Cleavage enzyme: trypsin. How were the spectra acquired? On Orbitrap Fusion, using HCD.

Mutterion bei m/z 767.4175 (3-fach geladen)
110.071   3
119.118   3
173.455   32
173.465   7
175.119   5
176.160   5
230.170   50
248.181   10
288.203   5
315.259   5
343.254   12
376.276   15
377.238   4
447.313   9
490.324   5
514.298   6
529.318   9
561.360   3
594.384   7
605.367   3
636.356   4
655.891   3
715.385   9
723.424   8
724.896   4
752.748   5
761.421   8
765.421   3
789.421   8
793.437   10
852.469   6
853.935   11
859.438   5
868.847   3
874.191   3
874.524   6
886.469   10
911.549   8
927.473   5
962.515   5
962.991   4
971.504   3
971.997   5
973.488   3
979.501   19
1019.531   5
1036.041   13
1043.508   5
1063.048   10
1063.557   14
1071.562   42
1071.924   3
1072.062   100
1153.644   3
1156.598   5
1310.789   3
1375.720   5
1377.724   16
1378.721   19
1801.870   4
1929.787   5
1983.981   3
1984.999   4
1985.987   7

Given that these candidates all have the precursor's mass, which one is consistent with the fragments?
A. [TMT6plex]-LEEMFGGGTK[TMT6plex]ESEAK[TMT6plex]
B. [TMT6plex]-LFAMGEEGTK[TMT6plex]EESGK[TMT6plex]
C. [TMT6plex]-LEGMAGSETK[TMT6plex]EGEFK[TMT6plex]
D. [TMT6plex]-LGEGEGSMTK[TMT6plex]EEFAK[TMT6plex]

D

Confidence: 0.99
Assignments: 230.170 is cleaved tag | 979.501 is y14²⁺ | 376.276 is y1 | 343.254 is b1 | 853.935 is b12²⁺ | 793.437 is y10²⁺ | 886.469 is y12²⁺ | 529.318 is b3 | 715.385 is b5 | 447.313 is y2 | 789.421 is b11²⁺ | 761.421 is p-H2O³⁺ | 723.424 is y4 | 594.384 is y3 | 852.469 is y5 | 315.259 is a1 | 859.438 is b7 | 927.473 is b13²⁺ | 962.991 is b14²⁺ | 724.896 is b10²⁺ | 655.891 is y7²⁺ | 605.367 is y6²⁺